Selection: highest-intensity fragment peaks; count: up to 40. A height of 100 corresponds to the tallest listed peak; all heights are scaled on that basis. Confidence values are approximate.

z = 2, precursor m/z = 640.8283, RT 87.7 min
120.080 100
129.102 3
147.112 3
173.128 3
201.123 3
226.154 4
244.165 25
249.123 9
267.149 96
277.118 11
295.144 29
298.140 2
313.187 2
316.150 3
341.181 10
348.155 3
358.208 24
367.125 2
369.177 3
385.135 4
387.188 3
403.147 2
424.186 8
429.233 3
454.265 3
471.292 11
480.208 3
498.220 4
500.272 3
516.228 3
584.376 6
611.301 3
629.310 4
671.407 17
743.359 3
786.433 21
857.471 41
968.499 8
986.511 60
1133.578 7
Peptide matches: {"FFEADSLLNPK": 0.99}
Molecular formula: C60H89N13O18
Calculated monoisotopic mass: 1279.6449 Da
Explained intensity: 94%
Backbone bonds with an ion: 10 of 10
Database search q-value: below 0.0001
Protein's organism: Arabidopsis thaliana
Precursor neutral mass: 1279.642 Da
Stretches of unproven order: none
Marked peaks:
- 120.080: imm(F)
- 267.149: a(2)
- 986.511: y(9)
- 857.471: y(8)
- 295.144: b(2)
- 244.165: y(2)
- 358.208: y(3)
- 786.433: y(7)
- 671.407: y(6)
- 471.292: y(4)
- 277.118: internal FE
- 341.181: y(3)-NH3
- 249.123: internal FE-CO
- 424.186: b(3)
- 968.499: y(9)-H2O
- 1133.578: y(10)
- 584.376: y(5)
- 226.154: y(2)-H2O
- 147.112: y(1)
- 348.155: internal FEA
- 316.150: internal DSL
- 201.123: internal SL
- 387.188: internal ADSL
- 454.265: y(4)-NH3
- 429.233: internal DSLL
- 173.128: internal SL-CO
- 129.102: y(1)-H2O
- 298.140: internal DSL-H2O
- 403.147: internal EADS

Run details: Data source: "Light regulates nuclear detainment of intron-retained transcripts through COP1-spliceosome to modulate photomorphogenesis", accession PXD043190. The biological material was derived from Arabidopsis thaliana. Sample conditions: genotype: DCS2 overexpression (YFP tag); treatment: immunoprecipitation bait DCS2 (YFP tag). Cleavage enzyme: trypsin. The spectra come from Orbitrap Fusion, and fragmentation was by HCD.